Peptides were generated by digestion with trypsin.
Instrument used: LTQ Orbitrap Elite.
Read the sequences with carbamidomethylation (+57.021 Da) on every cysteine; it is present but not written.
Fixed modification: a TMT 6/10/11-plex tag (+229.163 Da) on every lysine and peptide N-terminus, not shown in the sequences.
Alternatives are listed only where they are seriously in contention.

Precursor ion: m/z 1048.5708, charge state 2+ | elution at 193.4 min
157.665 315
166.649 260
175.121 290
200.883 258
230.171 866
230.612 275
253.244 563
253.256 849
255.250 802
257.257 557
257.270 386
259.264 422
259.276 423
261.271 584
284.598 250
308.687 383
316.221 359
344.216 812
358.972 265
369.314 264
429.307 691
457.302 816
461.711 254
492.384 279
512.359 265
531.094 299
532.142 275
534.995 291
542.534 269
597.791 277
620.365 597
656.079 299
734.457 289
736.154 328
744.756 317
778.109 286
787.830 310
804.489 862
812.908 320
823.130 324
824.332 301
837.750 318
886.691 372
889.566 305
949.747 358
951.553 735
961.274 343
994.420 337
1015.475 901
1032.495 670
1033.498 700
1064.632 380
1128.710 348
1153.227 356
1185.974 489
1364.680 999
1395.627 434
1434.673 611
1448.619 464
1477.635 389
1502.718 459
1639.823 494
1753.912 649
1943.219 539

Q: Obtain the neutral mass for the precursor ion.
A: Computed: 2095.127 Da. Method: (m/z − 1.00728) × 2.

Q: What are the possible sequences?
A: NIYLAFLPPCVFQER, probability 99%

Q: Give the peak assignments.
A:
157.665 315 unknown
166.649 260 unknown
175.121 290 y1
200.883 258 unknown
230.171 866 whole tag
230.612 275 unknown
253.244 563 unknown
253.256 849 unknown
255.250 802 unknown
257.257 557 unknown
257.270 386 unknown
259.264 422 unknown
259.276 423 unknown
261.271 584 unknown
284.598 250 unknown
308.687 383 unknown
316.221 359 a1
344.216 812 b1
358.972 265 unknown
369.314 264 unknown
429.307 691 a2
457.302 816 b2
461.711 254 unknown
492.384 279 unknown
512.359 265 unknown
531.094 299 unknown
532.142 275 unknown
534.995 291 unknown
542.534 269 unknown
597.791 277 unknown
620.365 597 b3
656.079 299 unknown
734.457 289 unknown
736.154 328 unknown
744.756 317 unknown
778.109 286 unknown
787.830 310 unknown
804.489 862 b5
812.908 320 unknown
823.130 324 unknown
824.332 301 unknown
837.750 318 unknown
886.691 372 unknown
889.566 305 unknown
949.747 358 unknown
951.553 735 b6
961.274 343 unknown
994.420 337 unknown
1015.475 901 y8-NH3
1032.495 670 y8
1033.498 700 y8 isotope
1064.632 380 b7
1128.710 348 unknown
1153.227 356 unknown
1185.974 489 unknown
1364.680 999 unknown
1395.627 434 unknown
1434.673 611 unknown
1448.619 464 unknown
1477.635 389 unknown
1502.718 459 unknown
1639.823 494 y13
1753.912 649 unknown
1943.219 539 unknown

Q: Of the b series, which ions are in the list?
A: b1, b2, b3, b5, b6 and b7.